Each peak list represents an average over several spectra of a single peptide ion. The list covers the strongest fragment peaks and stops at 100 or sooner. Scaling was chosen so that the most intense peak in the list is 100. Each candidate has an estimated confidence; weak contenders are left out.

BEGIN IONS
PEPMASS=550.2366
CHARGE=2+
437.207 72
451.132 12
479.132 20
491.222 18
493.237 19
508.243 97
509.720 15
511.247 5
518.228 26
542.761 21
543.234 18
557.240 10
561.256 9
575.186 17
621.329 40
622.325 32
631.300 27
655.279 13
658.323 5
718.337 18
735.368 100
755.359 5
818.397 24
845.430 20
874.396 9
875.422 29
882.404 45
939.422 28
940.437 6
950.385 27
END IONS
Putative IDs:
  C[Carbamidomethyl]GM[Oxidation]NLAFDR: confident
Modified residues: carbamidomethylation on C1 and oxidation on M3 | Calculated mass: 1098.4587 Da | Explained intensity: 74% | Cleavages seen: 6 of 8 | Protein: Probable UDP-arabinopyranose mutase 1 (UPTG, P80607) | Protein positions: 215-223 | Residues the ladder does not order: F7-R9
Marked peaks:
437.207 y3
451.132 a4
479.132 b4
491.222 y4-NH3
508.243 y4
518.228 p-CH4SO^2
575.186 b5-NH3
621.329 y5
622.325 y5 iso1
718.337 y6-NH3
735.368 y6
818.397 y7-CH4SO
875.422 y8-CH4SO
882.404 y7
939.422 y8
940.437 y8 iso1

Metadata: The biological source of the sample is Zea mays. The data were collected using CID fragmentation.